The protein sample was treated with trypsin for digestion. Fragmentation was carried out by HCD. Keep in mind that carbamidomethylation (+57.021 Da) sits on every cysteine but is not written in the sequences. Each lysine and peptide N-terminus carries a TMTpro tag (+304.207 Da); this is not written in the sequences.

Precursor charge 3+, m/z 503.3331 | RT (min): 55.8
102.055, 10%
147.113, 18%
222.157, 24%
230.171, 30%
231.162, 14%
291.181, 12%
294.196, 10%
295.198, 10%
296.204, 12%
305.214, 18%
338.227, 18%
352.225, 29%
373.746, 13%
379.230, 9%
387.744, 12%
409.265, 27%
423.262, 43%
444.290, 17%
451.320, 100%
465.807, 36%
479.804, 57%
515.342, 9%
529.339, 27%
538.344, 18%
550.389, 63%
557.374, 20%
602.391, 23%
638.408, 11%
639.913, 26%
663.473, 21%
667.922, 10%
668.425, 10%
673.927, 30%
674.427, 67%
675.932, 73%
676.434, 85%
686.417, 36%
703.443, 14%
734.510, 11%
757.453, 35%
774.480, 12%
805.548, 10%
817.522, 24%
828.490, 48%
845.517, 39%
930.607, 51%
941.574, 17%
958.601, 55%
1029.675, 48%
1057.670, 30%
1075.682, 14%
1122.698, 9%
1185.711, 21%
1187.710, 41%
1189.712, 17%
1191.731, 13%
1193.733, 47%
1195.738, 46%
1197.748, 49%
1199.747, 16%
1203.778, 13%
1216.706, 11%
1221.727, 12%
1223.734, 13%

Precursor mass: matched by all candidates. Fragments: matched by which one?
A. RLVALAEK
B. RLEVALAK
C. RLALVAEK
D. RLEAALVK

Candidate D, RLEAALVK. b and y ions with a match: 4 for A, 7 for B, 4 for C and 16 for D.

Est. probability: 0.99
Peak annotations:
* 102.055 = imm(E)
* 231.162 = b1(2+)
* 305.214 = tag ion
* 352.225 = b3(2+)
* 379.230 = b4-17(2+)
* 387.744 = b4(2+)
* 423.262 = b5(2+)
* 451.320 = y1
* 479.804 = b6(2+)
* 529.339 = b7(2+)
* 550.389 = y2
* 557.374 = b2-17
* 663.473 = y3
* 686.417 = b3-17
* 703.443 = b3
* 734.510 = y4
* 757.453 = b4-17
* 774.480 = b4
* 805.548 = y5
* 817.522 = a5
* 828.490 = b5-17
* 845.517 = b5
* 930.607 = a6
* 941.574 = b6-17
* 958.601 = b6
* 1029.675 = a7
* 1057.670 = b7